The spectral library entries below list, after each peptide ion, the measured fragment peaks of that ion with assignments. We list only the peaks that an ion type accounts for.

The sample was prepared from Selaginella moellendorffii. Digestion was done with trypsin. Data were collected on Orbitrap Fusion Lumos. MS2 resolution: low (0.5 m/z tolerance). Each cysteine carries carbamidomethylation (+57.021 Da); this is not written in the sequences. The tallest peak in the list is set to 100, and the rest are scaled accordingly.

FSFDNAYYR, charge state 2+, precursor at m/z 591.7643
235.19	13	b2
338.23	20	y2
475.05	42	y7 2+
497.34	13	b4
501.31	52	y3
502.29	21	y3 isotope
572.51	42	y4
582.72	95	precursor-H2O 2+
665.46	20	b6-NH3
686.54	43	y5
687.51	13	y5 isotope
801.54	60	y6
802.47	23	y6 isotope
828.55	11	b7-NH3
845.63	8	b7
948.61	100	y7
949.59	42	y7 isotope
1035.68	25	y8
Confidence: secure